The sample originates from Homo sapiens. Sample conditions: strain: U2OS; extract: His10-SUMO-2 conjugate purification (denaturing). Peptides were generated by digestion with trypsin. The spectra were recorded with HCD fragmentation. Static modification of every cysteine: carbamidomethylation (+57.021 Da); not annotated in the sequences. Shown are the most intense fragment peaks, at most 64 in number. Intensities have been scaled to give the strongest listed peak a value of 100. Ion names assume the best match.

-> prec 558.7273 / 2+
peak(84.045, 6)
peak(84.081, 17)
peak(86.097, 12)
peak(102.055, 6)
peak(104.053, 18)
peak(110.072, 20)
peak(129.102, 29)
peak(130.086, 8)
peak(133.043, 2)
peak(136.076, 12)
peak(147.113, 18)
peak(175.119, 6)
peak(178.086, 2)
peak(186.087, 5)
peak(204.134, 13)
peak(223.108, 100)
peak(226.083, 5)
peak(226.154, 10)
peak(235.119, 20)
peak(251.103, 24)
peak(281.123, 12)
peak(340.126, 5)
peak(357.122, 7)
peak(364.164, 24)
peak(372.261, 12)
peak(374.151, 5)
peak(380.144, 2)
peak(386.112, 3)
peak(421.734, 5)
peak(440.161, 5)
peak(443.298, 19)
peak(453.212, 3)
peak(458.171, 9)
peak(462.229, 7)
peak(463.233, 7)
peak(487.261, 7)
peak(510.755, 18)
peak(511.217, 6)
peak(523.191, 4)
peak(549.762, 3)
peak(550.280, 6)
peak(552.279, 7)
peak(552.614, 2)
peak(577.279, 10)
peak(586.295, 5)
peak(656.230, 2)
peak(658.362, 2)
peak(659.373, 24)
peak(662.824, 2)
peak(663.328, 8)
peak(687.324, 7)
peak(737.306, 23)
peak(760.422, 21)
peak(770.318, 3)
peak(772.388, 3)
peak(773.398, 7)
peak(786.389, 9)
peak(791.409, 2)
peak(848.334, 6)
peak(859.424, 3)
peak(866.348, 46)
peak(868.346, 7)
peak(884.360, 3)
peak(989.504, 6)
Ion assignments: 84.045 -> E-H2O immonium | 84.081 -> K-NH3 immonium | 102.055 -> E immonium | 129.102 -> y1-H2O | 130.086 -> y1-NH3 | 133.043 -> C(cam) immonium | 136.076 -> Y immonium | 147.113 -> y1 | 204.134 -> y2 | 223.108 -> a2 | 251.103 -> b2 | 364.164 -> y3 | 374.151 -> internal CNV | 380.144 -> b3 | 463.233 -> y4 | 577.279 -> y5 | 737.306 -> y6 | 848.334 -> y7-H2O | 866.348 -> y7
Putative peptide: SYECNVCGK 0.99
Molecular formula: C44H69N13O17S2
Theoretical neutral mass: 1115.4376 Da
Matched intensity: 50%
Source protein: RB-associated KRAB zinc finger protein (RBAK, Q9NYW8)
Position in protein: 538-546
Species: Homo sapiens
Measured neutral mass: 1115.440 Da